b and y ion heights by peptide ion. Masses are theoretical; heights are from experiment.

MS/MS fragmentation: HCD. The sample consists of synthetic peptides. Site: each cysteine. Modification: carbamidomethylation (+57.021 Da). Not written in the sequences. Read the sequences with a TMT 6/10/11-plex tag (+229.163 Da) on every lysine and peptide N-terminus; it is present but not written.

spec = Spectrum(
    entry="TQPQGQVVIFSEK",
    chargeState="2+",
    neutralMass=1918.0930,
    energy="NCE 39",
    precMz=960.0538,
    msms=[(331.218, 630, "b1"), (376.276, 530, "y1"), (459.276, 1000, "b2"), (505.318, 170, "y2"), (556.329, 30, "b3"), (592.350, 370, "y3"), (684.388, 150, "b4"), (730.919, 30, "y11++"), (739.419, 470, "y4"), (741.409, 100, "b5"), (852.503, 320, "y5"), (869.468, 300, "b6"), (951.571, 350, "y6"), (968.536, 220, "b7"), (1050.640, 110, "y7"), (1067.605, 230, "b8"), (1178.698, 30, "y8"), (1180.689, 130, "b9"), (1235.720, 100, "y9"), (1327.757, 60, "b10"), (1363.778, 30, "y10"), (1414.789, 20, "b11"), (1460.831, 200, "y11"), (1543.832, 30, "b12"), (1588.890, 10, "y12")]
)

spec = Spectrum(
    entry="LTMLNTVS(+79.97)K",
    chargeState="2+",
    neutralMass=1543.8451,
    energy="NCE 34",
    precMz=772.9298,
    msms=[(343.254, 1000, "b1"), (376.276, 850, "y1"), (444.302, 510, "b2"), (575.342, 530, "b3"), (688.427, 530, "b4"), (802.469, 380, "b5"), (903.517, 200, "b6"), (1002.586, 130, "b7")]
)

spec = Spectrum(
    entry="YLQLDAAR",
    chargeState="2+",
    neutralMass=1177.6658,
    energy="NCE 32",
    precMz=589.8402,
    msms=[(175.119, 380, "y1"), (246.156, 30, "y2"), (317.193, 1000, "y3"), (393.234, 210, "b1"), (432.220, 40, "y4"), (506.318, 170, "b2"), (545.304, 40, "y5"), (634.376, 260, "b3"), (673.363, 80, "y6"), (747.460, 100, "b4"), (786.447, 210, "y7"), (862.487, 980, "b5"), (933.524, 220, "b6"), (1004.561, 200, "b7")]
)

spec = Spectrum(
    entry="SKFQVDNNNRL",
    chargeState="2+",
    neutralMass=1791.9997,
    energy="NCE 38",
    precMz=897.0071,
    msms=[(516.289, 90, "y4"), (582.345, 190, "b6++"), (630.332, 1000, "y5"), (674.460, 100, "b2"), (696.388, 70, "b8++"), (738.910, 60, "y10++"), (745.359, 110, "y6"), (753.409, 80, "b9++"), (821.529, 70, "b3"), (831.460, 180, "b10++"), (844.427, 80, "y7"), (949.587, 130, "b4"), (1048.656, 70, "b5"), (1119.554, 70, "y9"), (1163.682, 400, "b6"), (1277.725, 80, "b7")]
)

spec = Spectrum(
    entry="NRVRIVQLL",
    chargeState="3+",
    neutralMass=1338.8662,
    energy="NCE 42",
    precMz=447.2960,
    msms=[(132.102, 397, "y1"), (245.186, 55, "y2"), (250.661, 164, "b2++"), (300.195, 55, "b3++"), (344.213, 68, "b1"), (378.246, 603, "b4++"), (420.787, 164, "y7++"), (434.788, 192, "b5++"), (484.322, 1000, "b6++"), (500.314, 82, "b2"), (548.351, 356, "b7++"), (599.383, 55, "b3")]
)

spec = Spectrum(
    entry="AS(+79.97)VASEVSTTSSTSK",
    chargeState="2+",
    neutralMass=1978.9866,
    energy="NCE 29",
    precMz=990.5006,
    msms=[(301.207, 400, "b1"), (376.276, 1000, "y1"), (463.308, 270, "y2"), (468.206, 300, "b2"), (564.355, 170, "y3"), (567.274, 220, "b3"), (638.311, 430, "b4"), (651.387, 180, "y4"), (738.419, 320, "y5"), (839.467, 260, "y6"), (854.386, 120, "b6"), (953.454, 330, "b7"), (1027.547, 770, "y8"), (1126.615, 340, "y9"), (1255.658, 180, "y10"), (1342.690, 360, "y11"), (1413.727, 460, "y12"), (1512.795, 290, "y13"), (1604.725, 90, "b14")]
)

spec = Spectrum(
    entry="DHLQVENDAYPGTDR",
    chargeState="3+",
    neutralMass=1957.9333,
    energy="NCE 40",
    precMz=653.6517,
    msms=[(175.119, 560, "y1"), (241.632, 130, "b2++"), (273.138, 50, "y5++"), (290.146, 40, "y2"), (298.174, 140, "b3++"), (345.197, 270, "b1"), (362.203, 680, "b4++"), (411.737, 100, "b5++"), (448.215, 130, "y4"), (476.258, 70, "b6++"), (482.256, 1000, "b2"), (545.268, 600, "y5"), (590.793, 40, "b8++"), (595.340, 630, "b3"), (708.331, 120, "y6"), (723.399, 290, "b4"), (779.368, 330, "y7"), (822.467, 40, "b5"), (894.395, 90, "y8"), (951.510, 30, "b6"), (1008.438, 110, "y9"), (1137.481, 70, "y10"), (1180.580, 40, "b8"), (1236.549, 50, "y11")]
)

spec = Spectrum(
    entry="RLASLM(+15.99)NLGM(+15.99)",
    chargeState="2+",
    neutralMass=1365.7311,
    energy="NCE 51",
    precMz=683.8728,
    msms=[(166.053, 924, "y1"), (223.075, 585, "y2"), (385.758, 604, "b5++"), (386.271, 755, "b1"), (459.276, 189, "b6++"), (499.355, 170, "b2"), (570.393, 340, "b3"), (657.424, 1000, "b4"), (770.509, 792, "b5")]
)